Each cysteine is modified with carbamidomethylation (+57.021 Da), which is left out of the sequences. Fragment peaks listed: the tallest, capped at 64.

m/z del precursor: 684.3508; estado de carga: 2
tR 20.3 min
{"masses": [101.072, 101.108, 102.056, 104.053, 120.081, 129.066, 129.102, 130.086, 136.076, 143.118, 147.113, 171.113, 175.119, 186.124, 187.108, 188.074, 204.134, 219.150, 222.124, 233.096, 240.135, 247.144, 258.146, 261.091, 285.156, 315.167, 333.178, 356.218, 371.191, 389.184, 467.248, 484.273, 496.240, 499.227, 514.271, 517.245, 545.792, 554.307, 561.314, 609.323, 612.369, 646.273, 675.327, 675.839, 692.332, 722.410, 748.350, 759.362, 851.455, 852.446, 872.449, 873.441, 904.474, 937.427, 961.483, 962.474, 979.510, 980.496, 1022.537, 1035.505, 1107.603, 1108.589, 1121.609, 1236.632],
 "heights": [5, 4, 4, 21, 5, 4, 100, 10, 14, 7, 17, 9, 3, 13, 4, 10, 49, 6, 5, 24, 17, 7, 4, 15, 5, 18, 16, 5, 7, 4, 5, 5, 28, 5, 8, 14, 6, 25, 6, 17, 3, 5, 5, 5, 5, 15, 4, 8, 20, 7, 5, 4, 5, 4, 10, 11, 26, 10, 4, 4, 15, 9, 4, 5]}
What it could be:
#1 MEKQELLYEGK: 99%
Modified residues: none; Error: +5.0 ppm; Explained intensity: 76%; Bonds covered: 9 of 10; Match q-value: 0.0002; Protein match: Phosphoribosylaminoimidazole-succinocarboxamide synthase (purC, B0MBN9); Protein positions: 1-11; Organism: Anaerostipes caccae; Measured neutral mass: 1366.687 Da; Order taken from the database: M1-E2
Peak annotations: 147.113 = y1, 204.134 = y2, 333.178 = y3, 496.240 = y4, 609.323 = y5, 722.410 = y6, 851.455 = y7, 979.510 = y8, 1107.603 = y9, 554.307 = y9^2, 261.091 = b2, 389.184 = b3, 517.245 = b4, 759.362 = b6, 872.449 = b7, 129.102 = y1-H2O, 130.086 = y1-NH3, 186.124 = y2-H2O, 187.108 = y2-NH3, 315.167 = y3-H2O, 962.474 = y8-NH3, 545.792 = y9-NH3^2, 499.227 = b4-H2O, 233.096 = a2, 675.839 = precursor-NH3^2, 240.135 = int EK-H2O, 258.146 = int EK, 356.218 = int ELL, 371.191 = int QEL, 101.072 = imm. Q, 101.108 = imm. K, 102.056 = imm. E, 104.053 = imm. M, 136.076 = imm. Y

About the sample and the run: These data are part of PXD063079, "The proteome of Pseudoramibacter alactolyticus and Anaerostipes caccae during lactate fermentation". Species listed for the study: Anaerostipes caccae and Pseudoramibacter alactolyticus. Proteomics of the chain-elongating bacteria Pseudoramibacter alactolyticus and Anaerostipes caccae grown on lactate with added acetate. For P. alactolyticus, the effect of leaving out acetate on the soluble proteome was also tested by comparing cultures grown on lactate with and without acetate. Conditions of this sample: material: cells; time: mid-exponential phase. Enzyme used for proteolysis: trypsin. These are HCD spectra acquired on Q Exactive.